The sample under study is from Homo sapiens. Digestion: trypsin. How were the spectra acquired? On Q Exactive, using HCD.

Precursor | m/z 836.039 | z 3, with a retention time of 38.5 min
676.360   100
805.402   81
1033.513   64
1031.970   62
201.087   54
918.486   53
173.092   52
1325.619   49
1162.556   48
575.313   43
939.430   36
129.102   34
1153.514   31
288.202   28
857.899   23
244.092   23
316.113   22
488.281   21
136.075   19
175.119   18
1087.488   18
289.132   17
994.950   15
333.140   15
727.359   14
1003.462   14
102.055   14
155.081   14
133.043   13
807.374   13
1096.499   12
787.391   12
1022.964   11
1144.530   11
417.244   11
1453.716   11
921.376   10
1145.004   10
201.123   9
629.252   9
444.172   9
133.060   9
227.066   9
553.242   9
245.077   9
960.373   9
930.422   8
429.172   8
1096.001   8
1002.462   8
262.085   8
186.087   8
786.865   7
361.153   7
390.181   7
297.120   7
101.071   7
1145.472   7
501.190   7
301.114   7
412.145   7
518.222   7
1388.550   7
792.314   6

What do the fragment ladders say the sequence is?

A neutral mass of 2505.095 Da follows from the precursor at m/z 836.039 with charge 3+.

From the C-terminus, the y series, with water plus one proton (19.018) as its origin:
y1 175.119: +156.101 = R
y2 288.202: +113.083 = L/I
y3 417.244: +129.042 = E
y4 488.281: +71.037 = A
y5 575.313: +87.032 = S
y6 676.360: +101.047 = T
y7 805.402: +129.042 = E
y8 918.486: +113.084 = L/I
y9 1033.513: +115.027 = D
y10 1162.556: +129.043 = E
y11 1325.619: +163.063 = Y
y12 1453.716: +128.097 = K
Between the last y ion and the whole peptide (MH+): 1052.39 = residues left unassigned

From the N-terminus, the b series, with one proton (1.007) as its origin:
b2 201.087: +200.080 = a gap, perhaps A + E
b3 316.113: +115.026 = D
b4 444.172: +128.059 = Q
b5 501.190: +57.018 = G
b6 629.252: +128.062 = Q
b7 792.314: +163.062 = Y

Between the cleavages of b 792.314 and y 1453.716, by the precursor mass: 261.08 = a gap, perhaps C(+57.02) + T, or M(+15.99) + N

Together the steps give <gap 200.080>DQGQY<gap 261.08>KYEDLETSAELR, with each open stretch written as its mass. L is written for L/I.

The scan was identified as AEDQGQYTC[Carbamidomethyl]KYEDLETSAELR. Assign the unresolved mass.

200.080 = AE (calculated 200.080)
261.08 = TC[Carbamidomethyl] (calculated 261.078)
Its calculated mass is 2505.097 Da, and the precursor gives 2505.095.

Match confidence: 0.99
Annotated peaks:
101.071	Q immonium
102.055	E immonium
133.043	C(cam) immonium
136.075	Y immonium
173.092	a2
175.119	y1
186.087	int(QG)
201.087	b2
227.066	int(ED-H2O)
244.092	int(DQ)
245.077	int(ED)
262.085	int(TC[Carbamidomethyl])
288.202	y2
289.132	int(C[Carbamidomethyl]K)
301.114	int(DQG)
316.113	b3
390.181	int(TC[Carbamidomethyl]K)
417.244	y3
429.172	int(DQGQ)
444.172	b4
488.281	y4
501.190	b5
553.242	int(YTC[Carbamidomethyl]K)
575.313	y5
629.252	b6
676.360	y6
727.359	y12^2
787.391	y7-H2O
792.314	b7
805.402	y7
807.374	y13^2
857.899	y14^2
918.486	y8
930.422	y15-H2O^2
939.430	y15^2
994.950	y16-NH3^2
1003.462	y16^2
1022.964	y17-H2O^2
1031.970	y17^2
1033.513	y9
1087.488	y18-NH3^2
1096.001	y18^2
1096.499	y18^2+i
1145.004	y19-NH3^2
1153.514	y19^2
1162.556	y10
1325.619	y11
1453.716	y12